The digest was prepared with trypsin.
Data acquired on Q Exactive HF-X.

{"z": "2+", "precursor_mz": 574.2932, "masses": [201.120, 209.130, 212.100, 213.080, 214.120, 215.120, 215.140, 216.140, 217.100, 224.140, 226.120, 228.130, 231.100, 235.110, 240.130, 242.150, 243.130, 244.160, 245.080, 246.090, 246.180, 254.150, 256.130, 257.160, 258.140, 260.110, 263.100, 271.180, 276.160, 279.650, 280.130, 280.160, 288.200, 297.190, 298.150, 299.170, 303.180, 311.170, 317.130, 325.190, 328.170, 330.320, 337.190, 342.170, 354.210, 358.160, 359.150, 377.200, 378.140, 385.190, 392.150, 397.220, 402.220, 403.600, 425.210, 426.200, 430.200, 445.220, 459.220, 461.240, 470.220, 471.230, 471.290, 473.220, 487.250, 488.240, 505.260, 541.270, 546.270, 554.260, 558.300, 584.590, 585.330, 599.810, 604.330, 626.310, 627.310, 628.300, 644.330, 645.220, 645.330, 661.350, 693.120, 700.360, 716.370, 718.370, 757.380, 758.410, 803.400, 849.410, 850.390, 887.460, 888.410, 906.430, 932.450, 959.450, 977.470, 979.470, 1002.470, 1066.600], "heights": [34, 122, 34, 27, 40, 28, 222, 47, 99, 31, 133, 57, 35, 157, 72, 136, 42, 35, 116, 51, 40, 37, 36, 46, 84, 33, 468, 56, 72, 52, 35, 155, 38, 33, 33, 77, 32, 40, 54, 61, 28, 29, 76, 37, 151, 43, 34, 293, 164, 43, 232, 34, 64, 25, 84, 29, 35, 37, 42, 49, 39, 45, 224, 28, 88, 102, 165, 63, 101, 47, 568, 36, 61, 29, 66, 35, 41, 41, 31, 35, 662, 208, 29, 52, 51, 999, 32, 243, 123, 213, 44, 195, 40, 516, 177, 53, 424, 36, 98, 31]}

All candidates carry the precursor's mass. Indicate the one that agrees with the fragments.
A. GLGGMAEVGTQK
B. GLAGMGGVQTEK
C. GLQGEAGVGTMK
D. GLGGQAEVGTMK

B

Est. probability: 0.99
Peak labels:
- y(3), 377.200
- y(4), 505.260
- y(5), 604.330
- y(6), 661.350
- y(7), 718.370
- y(8), 849.410
- y(8) 2+, 425.210
- y(9), 906.430
- y(10), 977.470
- b(3), 242.150
- b(4), 299.170
- y(2)-H2O, 258.140
- y(4)-H2O, 487.250
- y(4)-NH3, 488.240
- y(6)-NH3, 644.330
- y(7)-H2O, 700.360
- y(10)-H2O, 959.450
- b(3)-H2O, 224.140
- int(GGV), 214.120
- int(GMG), 246.090